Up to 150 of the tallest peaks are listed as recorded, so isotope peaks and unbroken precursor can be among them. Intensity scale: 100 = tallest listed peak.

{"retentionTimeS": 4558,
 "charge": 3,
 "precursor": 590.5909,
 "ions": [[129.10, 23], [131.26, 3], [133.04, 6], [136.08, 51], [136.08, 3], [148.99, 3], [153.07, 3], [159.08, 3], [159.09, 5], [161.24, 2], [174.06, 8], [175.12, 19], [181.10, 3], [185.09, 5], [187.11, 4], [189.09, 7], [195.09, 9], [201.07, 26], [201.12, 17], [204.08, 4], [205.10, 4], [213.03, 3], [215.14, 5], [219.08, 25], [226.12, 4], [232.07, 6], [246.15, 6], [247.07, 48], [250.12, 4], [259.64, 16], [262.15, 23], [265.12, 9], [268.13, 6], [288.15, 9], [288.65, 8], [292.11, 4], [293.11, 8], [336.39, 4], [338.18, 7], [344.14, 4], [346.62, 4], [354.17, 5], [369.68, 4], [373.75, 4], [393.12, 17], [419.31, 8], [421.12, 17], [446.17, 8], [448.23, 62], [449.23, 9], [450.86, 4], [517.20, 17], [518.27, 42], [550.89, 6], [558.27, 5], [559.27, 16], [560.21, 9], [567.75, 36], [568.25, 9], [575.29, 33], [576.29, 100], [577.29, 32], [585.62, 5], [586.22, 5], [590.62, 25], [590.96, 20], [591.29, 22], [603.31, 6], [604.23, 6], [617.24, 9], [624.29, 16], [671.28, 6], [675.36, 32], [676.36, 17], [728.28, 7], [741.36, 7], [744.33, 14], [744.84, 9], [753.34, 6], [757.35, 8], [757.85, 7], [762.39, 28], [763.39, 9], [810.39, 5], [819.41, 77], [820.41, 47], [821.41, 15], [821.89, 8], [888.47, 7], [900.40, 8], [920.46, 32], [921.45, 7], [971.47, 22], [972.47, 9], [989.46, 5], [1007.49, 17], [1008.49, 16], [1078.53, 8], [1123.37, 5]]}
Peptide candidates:
  MDPSTC[Carbamidomethyl]ASTGSVQWSR (0.99)
Elemental formula: C71H112N22O27S2
Error: +0.0 ppm
Share of listed intensity explained: 49%
Order taken from the database: M1-D2, P3-C6
Fragment ions: 576.29 is y4, 819.41 is y7, 448.23 is y3, 247.07 is b2, 820.41 is y7 13C, 920.46 is y8, 675.36 is y5, 577.29 is y4 13C, 762.39 is y6, 219.08 is a2, 262.15 is y2, 175.12 is y1, 676.36 is y5 13C, 1007.49 is y9, 559.27 is y4-NH3, 1008.49 is y9 13C, 821.41 is y7 13C2, 763.39 is y6 13C, 449.23 is y3 13C, 1078.53 is y10, 446.17 is internal PSTC[Carbamidomethyl], 288.65 is y4^2+, 338.18 is y5^2+, 189.09 is internal ST, 133.04 is imm(C(cam)), 232.07 is internal C[Carbamidomethyl]A, 159.09 is imm(W), 185.09 is internal PS, 204.08 is internal C[Carbamidomethyl]A-CO, 187.11 is internal SV

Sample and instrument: Sample: Homo sapiens. Experimental condition: strain: OVCAR433; material: exosomes from cell culture; health: epithelial ovarian cancer; method: Q Exactive LC-MS/MS. Enzyme used for proteolysis: trypsin. The data were collected using HCD fragmentation.